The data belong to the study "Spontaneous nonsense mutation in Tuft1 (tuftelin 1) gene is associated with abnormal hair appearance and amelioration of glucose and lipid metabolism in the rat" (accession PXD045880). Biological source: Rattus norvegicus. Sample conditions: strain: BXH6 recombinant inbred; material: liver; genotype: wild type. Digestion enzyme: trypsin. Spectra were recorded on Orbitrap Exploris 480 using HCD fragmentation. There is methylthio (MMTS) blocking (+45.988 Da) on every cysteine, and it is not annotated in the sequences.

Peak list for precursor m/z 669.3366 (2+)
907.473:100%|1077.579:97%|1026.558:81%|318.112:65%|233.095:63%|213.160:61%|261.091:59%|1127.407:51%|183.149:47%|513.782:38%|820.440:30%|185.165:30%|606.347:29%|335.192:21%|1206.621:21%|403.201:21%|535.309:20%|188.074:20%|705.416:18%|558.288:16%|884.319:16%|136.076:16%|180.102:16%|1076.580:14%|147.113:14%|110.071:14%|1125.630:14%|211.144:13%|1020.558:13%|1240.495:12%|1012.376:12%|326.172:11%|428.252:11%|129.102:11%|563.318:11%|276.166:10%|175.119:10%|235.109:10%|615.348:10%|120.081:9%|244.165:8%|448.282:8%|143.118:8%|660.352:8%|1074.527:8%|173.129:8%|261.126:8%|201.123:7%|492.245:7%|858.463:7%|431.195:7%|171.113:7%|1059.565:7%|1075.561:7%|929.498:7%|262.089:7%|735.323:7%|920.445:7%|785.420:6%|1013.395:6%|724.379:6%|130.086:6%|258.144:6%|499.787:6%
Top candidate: MEGLSDVASISTK
Conf.: 0.99
Modifications: none; Molecular formula: C55H96N14O22S; Calculated monoisotopic mass: 1336.6544 Da; Bond coverage: 11 of 12; From protein: StAR-related lipid transfer protein 4 (Stard4, D3Z9I9); Position in protein: 17-29; Protein's organism: Rattus norvegicus; Stretches of unproven order: S11-T12
Interpreted peaks: 129.102 = y1-H2O | 130.086 = y1-NH3 | 143.118 = int. GL-CO | 147.113 = y1 | 171.113 = int. GL | 173.129 = int. LS-CO | 201.123 = int. LS | 233.095 = a2 | 258.144 = int. GLS | 261.091 = b2 | 318.112 = b3 | 335.192 = y3 | 403.201 = a4 | 431.195 = b4 | 448.282 = y4 | 535.309 = y5 | 606.347 = y6 | 705.416 = y7 | 820.440 = y8 | 907.473 = y9 | 1020.558 = y10 | 1059.565 = y11-H2O | 1077.579 = y11 | 1206.621 = y12